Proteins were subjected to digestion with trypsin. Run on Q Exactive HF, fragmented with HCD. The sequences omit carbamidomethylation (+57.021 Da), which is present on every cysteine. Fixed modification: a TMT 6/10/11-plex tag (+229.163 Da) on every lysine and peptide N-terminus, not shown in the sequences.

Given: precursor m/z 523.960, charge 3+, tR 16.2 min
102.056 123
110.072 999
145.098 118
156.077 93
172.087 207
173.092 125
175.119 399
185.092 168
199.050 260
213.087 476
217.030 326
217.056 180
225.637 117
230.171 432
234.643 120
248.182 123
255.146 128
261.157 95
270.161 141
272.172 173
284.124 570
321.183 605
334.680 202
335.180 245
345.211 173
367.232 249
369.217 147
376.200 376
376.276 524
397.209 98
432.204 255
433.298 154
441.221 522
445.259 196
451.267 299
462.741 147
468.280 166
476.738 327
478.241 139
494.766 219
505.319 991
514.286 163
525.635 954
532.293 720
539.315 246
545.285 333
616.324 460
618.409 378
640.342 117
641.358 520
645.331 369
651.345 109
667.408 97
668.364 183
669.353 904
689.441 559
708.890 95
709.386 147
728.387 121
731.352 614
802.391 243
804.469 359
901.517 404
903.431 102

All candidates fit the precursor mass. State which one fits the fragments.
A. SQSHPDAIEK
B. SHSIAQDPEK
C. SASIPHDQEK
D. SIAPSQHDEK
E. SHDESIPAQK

Choose A, SQSHPDAIEK. Matched b and y ions by option: 13 for A, 2 for B, 2 for C, 2 for D and 1 for E.

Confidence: firm
Fragment ions: 110.07: immonium H | 505.32: y2 | 669.35: b4 | 532.29: b3 | 284.12: int. PDA | 689.44: y4 | 376.28: y1 | 441.22: b6(2+) | 641.36: a4 | 230.17: cleaved tag | 901.52: y6 | 618.41: y3 | 804.47: y5 | 476.74: b7(2+) | 451.27: y6(2+) | 335.18: b4(2+) | 445.26: b2 | 514.29: b3-18 | 102.06: immonium E | 651.35: b4-18 | 397.21: int. PDAI